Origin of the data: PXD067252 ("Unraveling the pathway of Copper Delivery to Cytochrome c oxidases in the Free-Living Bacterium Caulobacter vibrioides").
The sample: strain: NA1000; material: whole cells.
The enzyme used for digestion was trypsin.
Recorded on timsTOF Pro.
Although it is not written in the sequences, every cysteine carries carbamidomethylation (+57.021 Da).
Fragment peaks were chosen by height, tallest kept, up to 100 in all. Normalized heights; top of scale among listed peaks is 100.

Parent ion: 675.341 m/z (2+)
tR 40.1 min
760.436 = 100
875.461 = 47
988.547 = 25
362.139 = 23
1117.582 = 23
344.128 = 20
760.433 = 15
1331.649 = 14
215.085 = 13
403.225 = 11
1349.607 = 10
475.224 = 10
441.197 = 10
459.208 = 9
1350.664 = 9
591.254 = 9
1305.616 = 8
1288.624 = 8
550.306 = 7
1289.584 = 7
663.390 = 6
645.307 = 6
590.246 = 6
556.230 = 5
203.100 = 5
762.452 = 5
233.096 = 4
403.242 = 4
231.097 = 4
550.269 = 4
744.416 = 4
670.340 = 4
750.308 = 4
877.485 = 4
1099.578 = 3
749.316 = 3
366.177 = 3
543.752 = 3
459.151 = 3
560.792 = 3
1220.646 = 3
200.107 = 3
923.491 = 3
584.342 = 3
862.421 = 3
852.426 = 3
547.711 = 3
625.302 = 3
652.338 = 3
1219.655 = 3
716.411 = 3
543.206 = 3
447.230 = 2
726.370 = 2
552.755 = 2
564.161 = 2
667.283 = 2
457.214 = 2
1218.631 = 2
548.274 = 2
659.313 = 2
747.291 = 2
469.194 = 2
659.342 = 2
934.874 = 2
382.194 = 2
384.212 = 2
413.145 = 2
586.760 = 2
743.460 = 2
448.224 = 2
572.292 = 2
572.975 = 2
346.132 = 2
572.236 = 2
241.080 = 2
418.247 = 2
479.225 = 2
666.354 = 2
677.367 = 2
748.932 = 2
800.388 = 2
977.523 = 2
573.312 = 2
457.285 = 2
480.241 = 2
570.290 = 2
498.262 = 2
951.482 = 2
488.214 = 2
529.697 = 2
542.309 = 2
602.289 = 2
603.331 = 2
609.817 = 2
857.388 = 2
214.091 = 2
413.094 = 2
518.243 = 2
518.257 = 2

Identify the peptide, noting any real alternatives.
MTELDPLFVER
Match confidence: 99%

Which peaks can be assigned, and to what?
760.436 -> y6, 875.461 -> y7, 988.547 -> y8, 362.139 -> b3, 1117.582 -> y9, 344.128 -> b3-18, 215.085 -> b2-18, 403.225 -> y3, 475.224 -> b4, 459.208 -> int. TELD, 550.306 -> y4, 663.390 -> y5, 590.246 -> b5, 233.096 -> b2, 231.097 -> int. TE, 1099.578 -> y9-18, 447.230 -> a4, 457.214 -> b4-18, 1218.631 -> y10, 572.236 -> b5-18, 800.388 -> b7, 457.285 -> int. PLFV, 609.817 -> y10(2+)

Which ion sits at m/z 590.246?
The signal at m/z 590.246 corresponds to b5, namely the first 5 residues (MTELD), charge 1+.